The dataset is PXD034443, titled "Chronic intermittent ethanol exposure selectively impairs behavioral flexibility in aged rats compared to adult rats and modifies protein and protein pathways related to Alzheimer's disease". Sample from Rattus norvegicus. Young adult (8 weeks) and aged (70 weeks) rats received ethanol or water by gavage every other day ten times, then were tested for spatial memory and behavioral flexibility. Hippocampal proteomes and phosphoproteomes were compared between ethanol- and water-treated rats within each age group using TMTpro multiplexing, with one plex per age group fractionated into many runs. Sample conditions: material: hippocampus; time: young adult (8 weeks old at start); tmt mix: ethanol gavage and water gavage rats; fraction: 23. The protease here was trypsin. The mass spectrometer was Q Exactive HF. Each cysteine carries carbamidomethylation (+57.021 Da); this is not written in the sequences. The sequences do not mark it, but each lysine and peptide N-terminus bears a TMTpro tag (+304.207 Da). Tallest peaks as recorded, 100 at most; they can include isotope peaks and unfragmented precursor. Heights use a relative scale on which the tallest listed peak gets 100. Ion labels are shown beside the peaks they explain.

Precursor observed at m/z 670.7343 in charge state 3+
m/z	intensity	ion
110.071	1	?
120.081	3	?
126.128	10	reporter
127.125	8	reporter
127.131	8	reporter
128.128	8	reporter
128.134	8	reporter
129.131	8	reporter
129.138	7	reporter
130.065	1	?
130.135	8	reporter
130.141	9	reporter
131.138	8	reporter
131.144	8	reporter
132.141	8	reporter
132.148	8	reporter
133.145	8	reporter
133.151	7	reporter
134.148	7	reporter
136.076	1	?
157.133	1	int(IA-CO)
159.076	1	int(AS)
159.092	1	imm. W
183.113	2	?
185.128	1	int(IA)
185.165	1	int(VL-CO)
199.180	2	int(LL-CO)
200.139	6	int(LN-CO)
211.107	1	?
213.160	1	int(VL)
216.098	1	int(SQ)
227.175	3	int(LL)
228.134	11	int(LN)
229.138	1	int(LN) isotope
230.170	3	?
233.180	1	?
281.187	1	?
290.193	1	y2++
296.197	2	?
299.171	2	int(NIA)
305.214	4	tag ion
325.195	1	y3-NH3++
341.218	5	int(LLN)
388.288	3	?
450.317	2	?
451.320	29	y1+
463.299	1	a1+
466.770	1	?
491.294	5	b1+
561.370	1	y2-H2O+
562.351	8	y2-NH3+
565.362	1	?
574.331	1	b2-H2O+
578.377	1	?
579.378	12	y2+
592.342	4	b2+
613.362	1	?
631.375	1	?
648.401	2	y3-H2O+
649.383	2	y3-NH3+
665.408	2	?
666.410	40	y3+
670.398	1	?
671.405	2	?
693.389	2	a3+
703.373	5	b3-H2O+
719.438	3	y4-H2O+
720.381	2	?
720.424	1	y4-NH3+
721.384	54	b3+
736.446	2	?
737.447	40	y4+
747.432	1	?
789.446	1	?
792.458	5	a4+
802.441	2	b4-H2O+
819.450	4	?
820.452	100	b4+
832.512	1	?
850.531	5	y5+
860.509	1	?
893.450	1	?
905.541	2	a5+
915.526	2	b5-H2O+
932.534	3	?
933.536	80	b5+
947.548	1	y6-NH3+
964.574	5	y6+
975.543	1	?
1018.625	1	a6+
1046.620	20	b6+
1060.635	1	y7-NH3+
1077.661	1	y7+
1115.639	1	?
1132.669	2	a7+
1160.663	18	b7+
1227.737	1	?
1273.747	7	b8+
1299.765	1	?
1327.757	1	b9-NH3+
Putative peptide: WTEVLLNIASQK (high, 99%)
Calculated mass: 2009.1807 Da
Precursor error: +0.2 ppm
Intensity explained: 93%
Backbone bonds with an ion: 11 of 11
Organism: Rattus norvegicus
Neutral mass: 2009.181 Da